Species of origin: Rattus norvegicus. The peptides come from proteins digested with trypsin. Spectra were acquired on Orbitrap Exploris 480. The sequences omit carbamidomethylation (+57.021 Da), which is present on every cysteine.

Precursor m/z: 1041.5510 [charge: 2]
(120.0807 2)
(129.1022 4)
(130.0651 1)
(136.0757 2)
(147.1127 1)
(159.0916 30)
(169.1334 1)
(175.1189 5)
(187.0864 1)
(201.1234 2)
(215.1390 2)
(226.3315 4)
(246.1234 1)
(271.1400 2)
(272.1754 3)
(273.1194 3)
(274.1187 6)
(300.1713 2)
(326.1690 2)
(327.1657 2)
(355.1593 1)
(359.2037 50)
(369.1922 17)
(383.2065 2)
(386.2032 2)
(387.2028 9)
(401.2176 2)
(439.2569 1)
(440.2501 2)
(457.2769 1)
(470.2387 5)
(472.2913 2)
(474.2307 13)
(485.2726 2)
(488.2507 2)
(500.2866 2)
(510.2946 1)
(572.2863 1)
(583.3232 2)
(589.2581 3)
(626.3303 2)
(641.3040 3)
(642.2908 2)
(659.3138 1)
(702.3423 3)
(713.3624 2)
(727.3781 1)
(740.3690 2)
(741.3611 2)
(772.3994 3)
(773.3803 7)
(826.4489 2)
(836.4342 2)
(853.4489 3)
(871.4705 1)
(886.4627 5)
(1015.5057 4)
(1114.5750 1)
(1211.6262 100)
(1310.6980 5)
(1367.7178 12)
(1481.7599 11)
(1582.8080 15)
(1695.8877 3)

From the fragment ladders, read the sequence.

With m/z 1041.5510 and charge 2+, the precursor has a neutral mass of 2081.087 Da.

y series, C-terminal end first, starting from the mass of water plus a proton (19.018):
y1 175.1189: +156.1011 = R
y3 359.2037: +184.0848 = tentatively P + S, order unknown
y4 474.2307: +115.0270 = D
y5 589.2581: +115.0274 = D
y6 702.3423: +113.0842 = L/I
y7 773.3803: +71.0380 = A
y8 886.4627: +113.0824 = L/I
y9 1015.5057: +129.0430 = E
y10 1114.5750: +99.0693 = V
y11 1211.6262: +97.0512 = P
y12 1310.6980: +99.0718 = V
y13 1367.7178: +57.0198 = G
y14 1481.7599: +114.0421 = N
y15 1582.8080: +101.0481 = T
y16 1695.8877: +113.0797 = L/I
The gap from the last y ion to the whole peptide (MH+) is 386.21, which corresponds to an unresolved gap

Reading the b ions from the N-terminus, with a proton (1.007) as the start:
b2 201.1234: +200.1161 = tentatively L/I + S, or T + V, order unknown
b3 387.2028: +186.0794 = W
b4 500.2866: +113.0838 = L/I
b ion 772.3994: +272.1128 = an unresolved gap
b ion 871.4705: +99.0711 = V

Combined: <200.1161>WLTNGVPVELALDD<184.0848>R. These steps give only the mass of each gap. Leu and Ile weigh the same, so both are written L.

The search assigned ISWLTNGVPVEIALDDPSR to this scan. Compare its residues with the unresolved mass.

- IS: calculated 200.116, observed 200.1161
- PS: calculated 184.085, observed 184.0848
Calculated mass 2081.079 Da; observed 2081.087 Da.

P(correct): 99%
Fragment matches: y11 1211.6262; y3 359.2037; Imm-W 159.0916; b3-H2O 369.1922; y15 1582.8080; y4 474.2307; y13 1367.7178; y14 1481.7599; b3 387.2028; y7 773.3803; int SW 274.1187; y12 1310.6980; y8 886.4627; y1 175.1189; y9 1015.5057; int WL-CO 272.1754; b7 772.3994; y6 702.3423; b8-H2O 853.4489; int TNG 273.1194; y5 589.2581; y16 1695.8877; int LT 215.1390; int NGV 271.1400; a4 472.2913; int PVE 326.1690; int LTNG 386.2032; int SWLT 488.2507; b5-H2O 583.3232; int WL 300.1713; b4 500.2866; b2 201.1234; int WLT-H2O 383.2065; int WLT 401.2176; b8 871.4705; int PVEI 439.2569; int SW-CO 246.1234; int PVEIA 510.2946; y10 1114.5750